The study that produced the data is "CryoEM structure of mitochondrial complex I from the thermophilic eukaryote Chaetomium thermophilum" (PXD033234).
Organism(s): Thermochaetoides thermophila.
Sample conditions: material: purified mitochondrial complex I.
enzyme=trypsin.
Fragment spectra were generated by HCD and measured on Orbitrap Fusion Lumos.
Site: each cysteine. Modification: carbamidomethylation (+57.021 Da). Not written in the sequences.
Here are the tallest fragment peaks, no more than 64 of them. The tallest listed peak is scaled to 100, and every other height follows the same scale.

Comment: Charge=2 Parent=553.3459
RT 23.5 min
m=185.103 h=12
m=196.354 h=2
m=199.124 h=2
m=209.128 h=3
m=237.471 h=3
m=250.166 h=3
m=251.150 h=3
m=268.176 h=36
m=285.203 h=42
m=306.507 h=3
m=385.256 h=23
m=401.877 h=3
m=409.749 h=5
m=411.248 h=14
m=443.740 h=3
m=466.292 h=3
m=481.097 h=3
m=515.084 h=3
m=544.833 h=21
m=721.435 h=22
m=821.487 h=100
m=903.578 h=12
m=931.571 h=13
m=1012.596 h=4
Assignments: 385.256 y(3) +PIR, 821.487 y(7), 411.248 y(7)^2, 285.203 b(2) +KR, 721.435 b(6), 409.749 b(7)^2 +P, 931.571 b(8) +I, 466.292 b(8)^2, 268.176 b(2)-NH3, 903.578 a(8), 544.833 precursor-NH3^2
Candidates:
  KRPPLEPIR, strong
Precursor error: +0.4 ppm
Explained intensity: 86%
Backbone bonds with an ion: 4 of 8
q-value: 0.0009
Organism: Chaetomium thermophilum
Observed mass: 1104.677 Da
Stretches of unproven order: K1-R2, P3-E6